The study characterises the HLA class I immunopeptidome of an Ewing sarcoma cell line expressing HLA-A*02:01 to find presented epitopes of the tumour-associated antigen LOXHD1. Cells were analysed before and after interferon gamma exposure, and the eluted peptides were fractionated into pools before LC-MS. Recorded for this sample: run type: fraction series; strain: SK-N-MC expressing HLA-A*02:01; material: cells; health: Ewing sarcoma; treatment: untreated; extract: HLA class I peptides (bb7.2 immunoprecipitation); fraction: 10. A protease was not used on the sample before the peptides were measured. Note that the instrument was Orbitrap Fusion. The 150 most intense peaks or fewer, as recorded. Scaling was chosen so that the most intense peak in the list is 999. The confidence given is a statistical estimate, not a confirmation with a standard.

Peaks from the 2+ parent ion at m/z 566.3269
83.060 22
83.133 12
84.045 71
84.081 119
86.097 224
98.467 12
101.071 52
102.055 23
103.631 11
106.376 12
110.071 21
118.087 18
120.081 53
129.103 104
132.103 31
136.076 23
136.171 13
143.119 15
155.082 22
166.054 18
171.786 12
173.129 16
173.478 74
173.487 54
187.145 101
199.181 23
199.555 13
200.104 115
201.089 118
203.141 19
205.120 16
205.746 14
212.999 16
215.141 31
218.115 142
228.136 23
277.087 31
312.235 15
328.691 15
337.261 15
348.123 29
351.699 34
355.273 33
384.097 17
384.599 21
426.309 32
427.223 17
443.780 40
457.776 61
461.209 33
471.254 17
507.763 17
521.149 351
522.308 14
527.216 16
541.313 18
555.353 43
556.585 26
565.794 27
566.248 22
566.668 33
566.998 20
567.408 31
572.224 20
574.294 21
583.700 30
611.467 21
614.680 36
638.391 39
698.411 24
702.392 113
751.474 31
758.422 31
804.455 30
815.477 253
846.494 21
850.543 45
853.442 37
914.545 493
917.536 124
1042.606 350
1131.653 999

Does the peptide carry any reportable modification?
Yes. Reportable: oxidation on M6.

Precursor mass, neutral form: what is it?
Neutral mass: 1130.639 Da; formula: (m/z − 1.00728) × 2.

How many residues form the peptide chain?
Length: 10 residues.

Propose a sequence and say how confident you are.
KLLAEM(ox)LVQA (prob. 0.99)

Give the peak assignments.
imm E-H2O: 84.045
imm K-NH3: 84.081
imm L/I: 86.097
imm Q: 101.071
imm E: 102.055
y2-H2O: 200.104
y2-NH3: 201.089
y2: 218.115
b3-H2O: 337.261
int. AEM(ox): 348.123
b6++: 351.699
b3: 355.273
b4: 426.309
b8++: 457.776
int. LAEM(ox): 461.209
b5: 555.353
b6-CH4SO: 638.391
b6: 702.392
b7-CH4SO: 751.474
b7: 815.477
b8-CH4SO: 850.543
b8: 914.545
b9: 1042.606
prec: 1131.653

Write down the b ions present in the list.
b3, b4, b5, b6, b7, b8 and b9.